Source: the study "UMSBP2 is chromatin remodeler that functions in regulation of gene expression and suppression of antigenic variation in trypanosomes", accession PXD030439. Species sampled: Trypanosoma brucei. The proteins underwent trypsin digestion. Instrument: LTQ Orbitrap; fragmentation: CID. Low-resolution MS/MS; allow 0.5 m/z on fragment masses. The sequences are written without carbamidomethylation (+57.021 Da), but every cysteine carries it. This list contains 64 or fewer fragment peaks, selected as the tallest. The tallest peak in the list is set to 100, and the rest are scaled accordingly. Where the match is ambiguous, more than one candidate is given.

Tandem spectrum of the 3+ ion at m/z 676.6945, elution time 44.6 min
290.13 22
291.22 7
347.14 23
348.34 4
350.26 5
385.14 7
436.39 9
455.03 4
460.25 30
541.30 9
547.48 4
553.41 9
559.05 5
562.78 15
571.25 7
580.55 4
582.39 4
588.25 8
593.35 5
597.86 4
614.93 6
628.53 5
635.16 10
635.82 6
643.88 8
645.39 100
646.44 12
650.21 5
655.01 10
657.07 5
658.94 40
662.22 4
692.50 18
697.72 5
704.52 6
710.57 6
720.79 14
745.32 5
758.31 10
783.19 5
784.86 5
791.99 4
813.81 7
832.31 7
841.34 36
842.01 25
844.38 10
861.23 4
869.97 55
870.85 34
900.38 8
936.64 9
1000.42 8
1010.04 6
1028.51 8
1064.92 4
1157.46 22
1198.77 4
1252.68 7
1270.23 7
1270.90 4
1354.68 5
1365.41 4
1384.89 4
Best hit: VEGVSVSDAALELLGQIGDR 99%
Mods: none | Chemical formula: C86H146N24O32 | Precursor mass error: +4.0 ppm | Share of listed intensity explained: 55% | Bonds covered: 12 of 19 | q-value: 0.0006 | From protein: RuvB-like helicase (Tb04.2L9.390, Q581V4) | Protein's organism: Trypanosoma brucei
Explained peaks: 290.13 -> y2; 347.14 -> y3; 385.14 -> b4; 436.39 -> y8++; 460.25 -> y4; 588.25 -> y5; 628.53 -> y12++; 635.82 -> b13++; 645.39 -> y6; 646.44 -> y6 isotope; 692.50 -> b14++; 745.32 -> a8; 758.31 -> y7; 784.86 -> b16++; 841.34 -> b17++; 844.38 -> b9; 869.97 -> b18++; 900.38 -> y18++; 1000.42 -> y9; 1028.51 -> b11; 1157.46 -> b12; 1252.68 -> b13-H2O